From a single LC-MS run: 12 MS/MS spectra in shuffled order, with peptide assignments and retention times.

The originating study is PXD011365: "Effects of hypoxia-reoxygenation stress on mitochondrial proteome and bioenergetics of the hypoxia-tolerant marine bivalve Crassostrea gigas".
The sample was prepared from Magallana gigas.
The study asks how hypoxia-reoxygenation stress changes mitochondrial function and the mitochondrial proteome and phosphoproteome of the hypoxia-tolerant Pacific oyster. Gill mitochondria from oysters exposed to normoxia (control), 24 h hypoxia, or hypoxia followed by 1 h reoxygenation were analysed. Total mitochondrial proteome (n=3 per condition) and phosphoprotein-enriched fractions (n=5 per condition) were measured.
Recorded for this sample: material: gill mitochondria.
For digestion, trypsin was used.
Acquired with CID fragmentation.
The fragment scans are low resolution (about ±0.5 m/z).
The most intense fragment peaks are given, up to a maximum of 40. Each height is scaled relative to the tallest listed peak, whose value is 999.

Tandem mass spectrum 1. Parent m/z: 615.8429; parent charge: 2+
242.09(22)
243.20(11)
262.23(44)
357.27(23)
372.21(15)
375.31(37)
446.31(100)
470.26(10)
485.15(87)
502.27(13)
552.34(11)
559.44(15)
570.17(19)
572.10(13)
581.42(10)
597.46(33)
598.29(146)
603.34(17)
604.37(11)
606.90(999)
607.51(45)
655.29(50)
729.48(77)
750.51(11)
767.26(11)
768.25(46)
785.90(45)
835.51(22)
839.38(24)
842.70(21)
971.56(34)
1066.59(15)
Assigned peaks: 262.23 is y2 +DK | 375.31 is y3 +I | 446.31 is y4 +A | 729.48 is y7 +IGL | 842.70 is y8 +L | 971.56 is y9 +E | 502.27 is b4 | 357.27 is y3-H2O | 242.09 is b2-H2O | 372.21 is b3-NH3 | 485.15 is b4-NH3 | 597.46 is b5-H2O | 598.29 is b5-NH3 | 655.29 is b6-NH3 | 839.38 is b8-NH3 | 1066.59 is b10-H2O | 606.90 is p-H2O^2
Peptide: QMELIGLAIDK (99%)
Retention time: 65.1 min

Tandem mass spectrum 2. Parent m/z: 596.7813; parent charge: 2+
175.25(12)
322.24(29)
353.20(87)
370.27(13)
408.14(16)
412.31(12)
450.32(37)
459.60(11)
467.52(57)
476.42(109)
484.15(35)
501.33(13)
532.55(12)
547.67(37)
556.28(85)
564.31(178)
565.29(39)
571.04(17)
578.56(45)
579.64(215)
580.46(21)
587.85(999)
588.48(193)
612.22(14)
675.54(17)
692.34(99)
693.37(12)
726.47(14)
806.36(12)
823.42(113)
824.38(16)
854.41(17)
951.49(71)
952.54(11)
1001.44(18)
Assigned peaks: 322.24 is y2 +M(ox)R | 450.32 is y3 +Q | 564.31 is y4 +N | 692.34 is y5 +Q | 823.42 is y6 +M | 951.49 is y7 +Q | 476.42 is y7^2 | 370.27 is b3 +QIQ | 501.33 is b4 +M | 353.20 is b3-NH3 | 484.15 is b4-NH3 | 587.85 is p-H2O^2 | 565.29 is y4 13C | 693.37 is y5 13C | 824.38 is y6 13C | 952.54 is y7 13C
Peptide: QIQMQNQM(ox)R (99%)
Retention time: 11.3 min

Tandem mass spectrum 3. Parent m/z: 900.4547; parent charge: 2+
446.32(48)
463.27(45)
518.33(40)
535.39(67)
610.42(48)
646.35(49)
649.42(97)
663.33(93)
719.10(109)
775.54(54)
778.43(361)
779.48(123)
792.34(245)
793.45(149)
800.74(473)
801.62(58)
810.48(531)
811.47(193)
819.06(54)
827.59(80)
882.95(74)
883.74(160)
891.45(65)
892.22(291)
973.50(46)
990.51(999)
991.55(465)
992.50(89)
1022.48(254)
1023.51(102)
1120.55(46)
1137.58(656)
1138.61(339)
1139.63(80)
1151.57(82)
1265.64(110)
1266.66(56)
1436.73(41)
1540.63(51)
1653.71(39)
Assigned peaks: 535.39 is y4 | 649.42 is y5 +N | 778.43 is y6 +E | 990.51 is y8 +PD | 1137.58 is y9 +F | 1436.73 is y12 +GNK | 719.10 is y12^2 | 800.74 is y13^2 +Y | 663.33 is b6 | 810.48 is b7 +F | 1022.48 is b9 +PD | 1151.57 is b10 +E | 1540.63 is b13 +NFQ | 1653.71 is b14 +L | 827.59 is b14^2 | 973.50 is y8-NH3 | 1120.55 is y9-NH3 | 646.35 is b6-NH3 | 792.34 is b7-H2O | 1265.64 is y10 or b11 | 891.45 is p-H2O^2 | 779.48 is y6 13C | 811.47 is b7 13C | 991.55 is y8 13C | 1023.51 is b9 13C | 1138.61 is y9 13C
Peptide: SIYGNKFPDENFQLK (99%)
Retention time: 53.6 min

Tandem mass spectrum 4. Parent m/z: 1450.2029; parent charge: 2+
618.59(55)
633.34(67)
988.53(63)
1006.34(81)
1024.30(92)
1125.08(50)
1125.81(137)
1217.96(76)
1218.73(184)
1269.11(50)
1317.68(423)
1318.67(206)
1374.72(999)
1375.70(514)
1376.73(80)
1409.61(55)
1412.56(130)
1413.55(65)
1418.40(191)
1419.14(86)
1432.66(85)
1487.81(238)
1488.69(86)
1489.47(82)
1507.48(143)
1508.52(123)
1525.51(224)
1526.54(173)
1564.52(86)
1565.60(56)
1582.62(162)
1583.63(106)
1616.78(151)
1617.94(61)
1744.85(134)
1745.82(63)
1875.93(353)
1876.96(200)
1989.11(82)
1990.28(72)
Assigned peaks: 988.53 is y9 | 1317.68 is y12 +PTM | 1374.72 is y13 +G | 1487.81 is y14 +I | 1616.78 is y15 +E | 1744.85 is y16 +Q | 1875.93 is y17 +M | 1989.11 is y18 +I | 1125.08 is y20^2 +PY | 1217.96 is y21^2 +W | 1269.11 is y22^2 +T | 1024.30 is b8 | 1412.56 is b11 +MQE | 1525.51 is b12 +I | 1582.62 is b13 +G | 633.34 is b5-H2O | 1006.34 is b8-H2O | 1507.48 is b12-H2O | 1564.52 is b13-H2O | 1318.67 is y12 13C | 1375.70 is y13 13C | 1413.55 is b11 13C | 1488.69 is y14 13C | 1508.52 is b12-H2O 13C | 1526.54 is b12 13C | 1583.63 is b13 13C | 1617.94 is y15 13C | 1745.82 is y16 13C | 1876.96 is y17 13C | 1990.28 is y18 13C
Peptide: M(ox)SETWPYIMQEIGPTMQELGISTLK (99%)
Retention time: 76.8 min

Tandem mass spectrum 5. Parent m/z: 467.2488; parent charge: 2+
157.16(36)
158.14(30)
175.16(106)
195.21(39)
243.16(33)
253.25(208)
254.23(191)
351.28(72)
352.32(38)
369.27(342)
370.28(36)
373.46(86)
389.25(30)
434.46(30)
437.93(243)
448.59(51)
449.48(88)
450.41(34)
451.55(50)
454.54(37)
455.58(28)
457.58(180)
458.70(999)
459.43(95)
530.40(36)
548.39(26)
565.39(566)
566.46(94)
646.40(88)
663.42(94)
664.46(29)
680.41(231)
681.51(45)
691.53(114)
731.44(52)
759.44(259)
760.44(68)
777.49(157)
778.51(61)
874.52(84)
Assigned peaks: 175.16 is y1 +R | 565.39 is y4 +NYL | 680.41 is y5 +D | 777.49 is y6 +P | 389.25 is y6^2 | 254.23 is b2 +RP | 369.27 is b3 +D | 646.40 is b5 +NY | 759.44 is b6 +L | 157.16 is y1-H2O | 548.39 is y4-NH3 | 663.42 is y5-NH3 | 351.28 is b3-H2O | 731.44 is a6 | 458.70 is p-H2O^2 | 370.28 is b3 13C | 566.46 is y4 13C | 664.46 is y5-NH3 13C | 681.51 is y5 13C | 778.51 is y6 13C
Peptide: RPDNYLR (99%)
Retention time: 17.5 min

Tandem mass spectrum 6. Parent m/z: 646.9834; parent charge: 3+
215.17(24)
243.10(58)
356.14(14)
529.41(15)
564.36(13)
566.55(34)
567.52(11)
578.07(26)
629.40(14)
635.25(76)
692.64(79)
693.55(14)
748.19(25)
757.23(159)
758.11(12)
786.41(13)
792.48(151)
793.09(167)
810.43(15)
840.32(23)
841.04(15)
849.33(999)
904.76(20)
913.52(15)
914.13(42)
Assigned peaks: 578.07 is y9^2 | 635.25 is y10^2 +N | 692.64 is y11^2 +D | 757.23 is y12^2 +E | 792.48 is y13^2 +A | 849.33 is y14^2 +L | 566.55 is y14^3 | 243.10 is b2 +IE | 215.17 is a2
Peptide: IELAEDNPHNLEFNQR (99%)
Retention time: 46.9 min

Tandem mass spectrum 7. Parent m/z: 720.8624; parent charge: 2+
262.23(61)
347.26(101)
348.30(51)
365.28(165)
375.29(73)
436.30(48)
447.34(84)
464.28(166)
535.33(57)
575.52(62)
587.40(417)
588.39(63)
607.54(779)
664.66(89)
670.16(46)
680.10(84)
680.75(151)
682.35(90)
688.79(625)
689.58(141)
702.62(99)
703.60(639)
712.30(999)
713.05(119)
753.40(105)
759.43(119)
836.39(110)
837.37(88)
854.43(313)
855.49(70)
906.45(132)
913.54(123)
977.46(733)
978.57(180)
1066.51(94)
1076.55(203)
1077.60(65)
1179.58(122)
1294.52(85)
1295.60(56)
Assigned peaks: 262.23 is y2 +DK | 375.29 is y3 +I | 587.40 is y5 +PD | 759.43 is y7 +AT | 906.45 is y8 +M(ox) | 977.46 is y9 +A | 1076.55 is y10 +V | 607.54 is y11^2 +H | 664.66 is y12^2 +N | 365.28 is b3 +INH | 464.28 is b4 +V | 535.33 is b5 +A | 682.35 is b6 +M(ox) | 753.40 is b7 +A | 854.43 is b8 +T | 1066.51 is b10 +PD | 1179.58 is b11 +I | 1294.52 is b12 +D | 347.26 is b3-H2O | 447.34 is b4-NH3 | 836.39 is b8-H2O | 436.30 is a4 | 712.30 is p-H2O^2 | 588.39 is y5 13C | 855.49 is b8 13C | 978.57 is y9 13C | 1077.60 is y10 13C | 1295.60 is b12 13C
Peptide: INHVAM(ox)ATPDIDK (99%)
Retention time: 24.8 min

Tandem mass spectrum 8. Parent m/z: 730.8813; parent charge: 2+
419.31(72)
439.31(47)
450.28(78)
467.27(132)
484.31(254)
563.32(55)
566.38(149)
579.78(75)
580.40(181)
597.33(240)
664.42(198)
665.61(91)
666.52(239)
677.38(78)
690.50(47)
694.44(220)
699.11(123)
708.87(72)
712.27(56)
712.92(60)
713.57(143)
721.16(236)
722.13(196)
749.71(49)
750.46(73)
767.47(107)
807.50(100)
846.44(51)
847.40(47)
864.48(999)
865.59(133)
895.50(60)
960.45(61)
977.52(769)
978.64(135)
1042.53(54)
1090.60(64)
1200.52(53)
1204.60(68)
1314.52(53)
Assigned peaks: 419.31 is y4 | 566.38 is y5 +M(ox) | 694.44 is y6 +Q | 807.50 is y7 +L | 864.48 is y8 +G | 977.52 is y9 +I | 1090.60 is y10 +I | 1204.60 is y11 +N | 484.31 is b5 | 597.33 is b6 +I | 767.47 is b8 +GL | 895.50 is b9 +Q | 1042.53 is b10 +M(ox) | 1200.52 is b12 +GT | 677.38 is y6-NH3 | 846.44 is y8-H2O | 960.45 is y9-NH3 | 467.27 is b5-NH3 | 580.40 is b6-NH3 | 750.46 is b8-NH3 | 865.59 is y8 13C | 978.64 is y9 13C
Peptide: AGQNIIGLQM(ox)GTNK (99%)
Retention time: 37.0 min

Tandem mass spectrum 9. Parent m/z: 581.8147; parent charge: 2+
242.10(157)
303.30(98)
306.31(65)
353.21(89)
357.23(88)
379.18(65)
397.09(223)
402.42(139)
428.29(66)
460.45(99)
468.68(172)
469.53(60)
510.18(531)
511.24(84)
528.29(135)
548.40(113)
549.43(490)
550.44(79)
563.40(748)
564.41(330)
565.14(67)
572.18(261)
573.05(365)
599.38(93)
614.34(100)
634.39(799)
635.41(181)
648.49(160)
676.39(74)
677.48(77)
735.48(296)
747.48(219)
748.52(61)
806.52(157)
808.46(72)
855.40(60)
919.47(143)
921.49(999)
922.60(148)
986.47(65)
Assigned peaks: 303.30 is y2 +QR | 402.42 is y3 +V | 549.43 is y4 +F | 648.49 is y5 +V | 735.48 is y6 +S | 806.52 is y7 +A | 921.49 is y8 +D | 242.10 is b2 +LQ | 357.23 is b3 +D | 428.29 is b4 +A | 614.34 is b6 +SV | 573.05 is p-H2O^2 | 550.44 is y4 13C | 922.60 is y8 13C
Peptide: LQDASVFVQR (99%)
Retention time: 40.7 min

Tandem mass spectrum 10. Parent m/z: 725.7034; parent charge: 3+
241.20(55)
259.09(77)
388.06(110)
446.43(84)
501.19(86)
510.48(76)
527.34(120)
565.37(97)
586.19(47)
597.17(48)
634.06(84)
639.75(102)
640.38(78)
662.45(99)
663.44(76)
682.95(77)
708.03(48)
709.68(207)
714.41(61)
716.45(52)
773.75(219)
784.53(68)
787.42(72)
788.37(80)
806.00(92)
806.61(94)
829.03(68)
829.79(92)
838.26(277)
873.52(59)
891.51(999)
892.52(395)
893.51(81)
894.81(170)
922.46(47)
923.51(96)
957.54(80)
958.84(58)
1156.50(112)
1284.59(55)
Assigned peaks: 565.37 is y5 | 891.51 is y9 | 510.48 is y10^2 +K | 709.68 is y14^2 | 773.75 is y15^2 +K | 838.26 is y16^2 +E | 894.81 is y17^2 +I | 958.84 is y18^2 +E | 639.75 is y18^3 | 259.09 is b2 +(ac)-SE | 388.06 is b3 +E | 501.19 is b4 +I | 957.54 is b8 | 1156.50 is b10 +QA | 1284.59 is b11 +K | 806.00 is b15^2 | 662.45 is y6-H2O | 873.52 is y9-H2O | 829.03 is y16-H2O^2 | 241.20 is b2-H2O | 446.43 is y9^2 or y4-H2O | 634.06 is b11-H2O^2 or y18-H2O^3 | 892.52 is y9 13C
Peptide: (ac)-SEEIEKAQQAKPGGDTIFGK (99%)
Retention time: 50.7 min

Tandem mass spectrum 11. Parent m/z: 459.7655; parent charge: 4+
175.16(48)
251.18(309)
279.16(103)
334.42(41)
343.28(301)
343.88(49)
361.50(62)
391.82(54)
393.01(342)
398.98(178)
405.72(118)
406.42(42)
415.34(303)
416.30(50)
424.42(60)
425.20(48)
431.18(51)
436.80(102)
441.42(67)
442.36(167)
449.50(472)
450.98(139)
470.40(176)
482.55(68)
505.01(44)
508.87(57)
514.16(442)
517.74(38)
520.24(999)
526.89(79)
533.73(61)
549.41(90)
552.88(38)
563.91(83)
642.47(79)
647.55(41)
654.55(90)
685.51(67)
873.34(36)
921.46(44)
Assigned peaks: 175.16 is y1 +R | 685.51 is y6 | 393.01 is y7^2 +V | 449.50 is y8^2 +I | 514.16 is y9^2 +E | 549.41 is y10^2 +A | 398.98 is y11^3 +P | 654.55 is y12^2 +L | 436.80 is y12^3 | 482.55 is y13^3 +H | 520.24 is y14^3 +L | 279.16 is b2 +DY | 642.47 is b5 +LHL | 405.72 is b7^2 +PA | 470.40 is b8^2 +E | 526.89 is b9^2 +I | 505.01 is y9-H2O^2 | 921.46 is b8-H2O | 251.18 is a2 | 343.28 is y9^3 or y6^2
Peptide: DYLHLPAEIVPATLKR (99%)
Retention time: 64.7 min

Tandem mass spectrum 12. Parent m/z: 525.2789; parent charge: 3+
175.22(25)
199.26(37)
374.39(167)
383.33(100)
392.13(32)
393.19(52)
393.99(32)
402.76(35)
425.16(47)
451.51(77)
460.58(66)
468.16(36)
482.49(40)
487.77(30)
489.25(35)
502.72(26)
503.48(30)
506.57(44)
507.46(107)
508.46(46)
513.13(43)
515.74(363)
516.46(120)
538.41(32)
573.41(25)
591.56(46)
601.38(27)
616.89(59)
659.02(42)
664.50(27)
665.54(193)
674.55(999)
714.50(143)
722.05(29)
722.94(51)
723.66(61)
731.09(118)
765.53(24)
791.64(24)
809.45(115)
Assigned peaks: 393.19 is y3 +FVK | 765.53 is y6 +EKD | 383.33 is y6^2 | 573.41 is y9^2 +HKD | 616.89 is y10^2 +S | 674.55 is y11^2 +D | 731.09 is y12^2 +I | 809.45 is b7 | 591.56 is b10^2 +EKD | 714.50 is b12^2 +FV | 374.39 is y6-H2O^2 | 199.26 is a2
Peptide: LIDSHKDEKDFVK (99%)
Retention time: 25.1 min